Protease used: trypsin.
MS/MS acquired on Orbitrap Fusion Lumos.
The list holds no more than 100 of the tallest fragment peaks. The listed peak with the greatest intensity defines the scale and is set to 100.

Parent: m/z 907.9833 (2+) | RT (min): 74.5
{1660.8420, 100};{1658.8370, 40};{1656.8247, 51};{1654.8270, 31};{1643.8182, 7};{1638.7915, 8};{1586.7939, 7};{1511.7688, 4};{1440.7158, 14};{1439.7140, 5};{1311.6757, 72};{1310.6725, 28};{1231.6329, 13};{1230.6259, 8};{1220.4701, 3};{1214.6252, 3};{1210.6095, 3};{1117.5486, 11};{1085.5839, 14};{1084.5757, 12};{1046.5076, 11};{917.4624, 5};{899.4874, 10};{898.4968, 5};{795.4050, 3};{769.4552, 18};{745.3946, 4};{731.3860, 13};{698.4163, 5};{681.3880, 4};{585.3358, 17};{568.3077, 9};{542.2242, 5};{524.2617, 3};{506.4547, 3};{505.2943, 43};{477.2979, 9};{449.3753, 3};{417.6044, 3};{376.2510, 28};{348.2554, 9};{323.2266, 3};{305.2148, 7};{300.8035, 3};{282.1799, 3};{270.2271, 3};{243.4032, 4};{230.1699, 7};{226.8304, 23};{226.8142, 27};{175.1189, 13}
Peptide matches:
1. (tmtpro)-AQ(deam)PEWEALPAIER: almost certain, 99%
Modified residues: a TMTpro tag on the N-terminus and deamidation on Q2 | Formula: C76[13C]7H128N18[15N]2O25 | Calculated monoisotopic mass: 1813.9535 Da | Precursor mass error: -0.8 ppm | Bond coverage: 8 of 12 | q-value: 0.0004
Identified fragments: 505.29 b2 | 376.25 b1 | 1310.67 y11 | 769.46 y7 | 585.34 y5 | 1085.58 y9 isotope | 175.12 y1 | 731.39 b4 | 1084.58 y9 | 1117.55 b7 | 1046.51 b6 | 348.26 a1 | 477.30 a2 | 568.31 y5-NH3 | 1230.63 b8 | 305.21 intact tag | 698.42 y6 | 917.46 b5 | 898.50 y8 | 1439.71 y12 | 542.22 internal Q(deam)PEW | 681.39 y6-NH3 | 282.18 internal ALP